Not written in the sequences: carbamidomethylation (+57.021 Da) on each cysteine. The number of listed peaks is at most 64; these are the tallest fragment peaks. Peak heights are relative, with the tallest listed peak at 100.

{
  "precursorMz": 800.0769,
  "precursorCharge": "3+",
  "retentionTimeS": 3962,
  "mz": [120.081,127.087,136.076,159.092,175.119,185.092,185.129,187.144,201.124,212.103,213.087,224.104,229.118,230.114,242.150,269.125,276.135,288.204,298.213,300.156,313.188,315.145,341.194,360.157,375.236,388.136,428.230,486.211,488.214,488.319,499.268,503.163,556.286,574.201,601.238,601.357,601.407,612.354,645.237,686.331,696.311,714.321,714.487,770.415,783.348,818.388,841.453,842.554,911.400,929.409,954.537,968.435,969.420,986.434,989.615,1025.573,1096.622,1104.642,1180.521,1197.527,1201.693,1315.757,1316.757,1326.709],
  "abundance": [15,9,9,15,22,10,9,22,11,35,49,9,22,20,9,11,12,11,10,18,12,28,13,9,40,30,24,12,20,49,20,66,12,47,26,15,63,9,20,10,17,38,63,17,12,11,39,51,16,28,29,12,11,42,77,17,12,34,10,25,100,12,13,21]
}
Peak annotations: {"175.119": "y1 +R", "288.204": "y2 +L", "375.236": "y3 +S", "488.319": "y4 +L", "601.407": "y5 +L", "714.487": "y6 +L", "842.554": "y7 +Q", "989.615": "y8 +F", "1104.642": "y9 +D", "1201.693": "y10 +P", "601.357": "y10²⁺", "486.211": "b5", "601.238": "b6 +D", "714.321": "b7 +L", "929.409": "b9 +SQ", "986.434": "b10 +G", "1197.527": "b12 +PN", "696.311": "b7-H2O", "783.348": "b8-H2O", "911.400": "b9-H2O", "686.331": "a7", "185.092": "internal PD-CO", "201.124": "internal LS", "212.103": "internal PN", "213.087": "internal PD", "229.118": "internal DL", "242.150": "internal QL", "269.125": "internal GPN", "276.135": "internal FQ", "360.157": "internal PDF", "488.214": "internal PDFQ", "120.081": "F immonium"}
Hits: {"GSFGHDLSQGPNPDFQLLLSLR": "very strong"}
Modified residues: none | Elemental formula: C107H164N30O33 | Mass error: +0.5 ppm | Intensity explained: 61% | Protein: Pyridoxal phosphate homeostasis protein (PLPBP, O94903) | Residues: 184-205 | Taxon: Homo sapiens | Precursor neutral mass: 2397.209 Da | Order not shown by the fragments: G1-H5, S8-Q9, P11-N12

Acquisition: The material is from Homo sapiens. Experimental condition: clinical group: histologically normal; time: adult; material: monocytes; extract: basic reversed-phase peptide fractionation; method: basic reversed-phase fractionation, LTQ Orbitrap Elite; fraction: 02. Precursors were fragmented using HCD.